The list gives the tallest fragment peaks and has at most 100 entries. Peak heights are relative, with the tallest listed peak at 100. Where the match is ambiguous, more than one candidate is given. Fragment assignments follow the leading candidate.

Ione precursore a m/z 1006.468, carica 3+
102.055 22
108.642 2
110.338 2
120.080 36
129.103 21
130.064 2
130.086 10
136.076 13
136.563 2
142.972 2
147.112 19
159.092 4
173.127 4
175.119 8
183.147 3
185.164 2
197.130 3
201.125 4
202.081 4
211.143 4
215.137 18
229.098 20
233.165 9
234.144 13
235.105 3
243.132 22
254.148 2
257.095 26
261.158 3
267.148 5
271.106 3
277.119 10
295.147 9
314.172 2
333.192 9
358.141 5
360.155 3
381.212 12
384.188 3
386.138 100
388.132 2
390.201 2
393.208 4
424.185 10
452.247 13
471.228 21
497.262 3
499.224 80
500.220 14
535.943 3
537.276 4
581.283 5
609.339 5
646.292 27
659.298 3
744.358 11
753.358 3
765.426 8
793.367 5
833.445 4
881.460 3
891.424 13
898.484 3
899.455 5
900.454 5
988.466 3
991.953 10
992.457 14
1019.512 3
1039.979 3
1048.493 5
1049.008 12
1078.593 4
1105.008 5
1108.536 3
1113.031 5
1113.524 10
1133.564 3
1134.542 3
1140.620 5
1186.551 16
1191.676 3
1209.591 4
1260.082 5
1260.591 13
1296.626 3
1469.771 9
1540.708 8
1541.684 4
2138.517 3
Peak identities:
imm E: 102.06
imm F: 120.08
y1-H2O: 129.10
y1-NH3: 130.09
imm Y: 136.08
y1: 147.11
internal-LE-CO: 215.14
a2: 229.10
internal-LF-CO: 233.17
y2: 234.14
internal-FS: 235.11
internal-LE: 243.13
b2: 257.10
internal-LF: 261.16
internal-FE: 277.12
internal-EIA: 314.17
a3: 358.14
y3: 381.21
b3: 386.14
internal-ELF: 390.20
internal-FFE: 424.19
y4: 452.25
a4: 471.23
b4: 499.22
y5: 581.28
b5: 646.29
y6: 744.36
b6: 793.37
y7: 891.42
y16 2+: 991.95
y16 2+ isotope: 992.46
y8: 1019.51
y17-NH3 2+: 1039.98
y17 2+: 1048.49
y18 2+: 1113.03
y18 2+ isotope: 1113.52
y9: 1133.56
y19 2+: 1186.55
y20 2+: 1260.08
y20 2+ isotope: 1260.59
y10: 1296.63
y12: 1540.71
Proposed peptide: C[Pyro-carbamidomethyl]LELFFEIAENKEDYNKFYEAFSK [fair]

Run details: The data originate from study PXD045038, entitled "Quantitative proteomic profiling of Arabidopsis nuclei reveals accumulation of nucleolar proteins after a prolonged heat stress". Organism: Arabidopsis thaliana. Sample conditions: strain: Col-0; material: seedling nuclei; time: 15-day-old seedlings; medium: MS medium with 1% sucrose; extract: nuclear protein extract. Enzyme used for proteolysis: trypsin. The experiment used Q Exactive Plus as its mass spectrometer.